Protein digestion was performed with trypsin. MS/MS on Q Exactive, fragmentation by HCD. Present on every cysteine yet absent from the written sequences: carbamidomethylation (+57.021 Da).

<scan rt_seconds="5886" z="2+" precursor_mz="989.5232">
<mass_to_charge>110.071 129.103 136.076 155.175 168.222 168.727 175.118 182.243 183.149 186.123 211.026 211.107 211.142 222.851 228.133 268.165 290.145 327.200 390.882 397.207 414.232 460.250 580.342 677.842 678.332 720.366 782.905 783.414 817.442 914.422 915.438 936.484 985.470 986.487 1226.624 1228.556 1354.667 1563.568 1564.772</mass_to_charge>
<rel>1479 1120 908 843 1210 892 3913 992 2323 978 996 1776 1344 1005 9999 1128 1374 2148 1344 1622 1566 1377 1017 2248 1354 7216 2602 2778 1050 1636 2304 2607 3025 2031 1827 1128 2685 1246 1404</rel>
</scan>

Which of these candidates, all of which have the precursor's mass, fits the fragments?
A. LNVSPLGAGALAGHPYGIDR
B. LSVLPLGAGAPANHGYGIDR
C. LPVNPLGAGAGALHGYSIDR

Select A (LNVSPLGAGALAGHPYGIDR). Count the b and y ions that match: 12 for A, 4 for B and 3 for C.

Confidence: 0.99
Interpreted peaks: 175.12: y1; 290.15: y2; 460.25: y4; 720.37: y6; 985.47: y9; 1226.62: y12; 1354.67: y14; 677.84: y14²⁺; 782.91: y16²⁺; 228.13: b2; 327.20: b3; 414.23: b4; 211.11: b2-NH3; 397.21: b4-NH3; 183.15: internal PL-CO; 211.14: internal PL; 268.17: internal PLG; 110.07: imm(H); 136.08: imm(Y)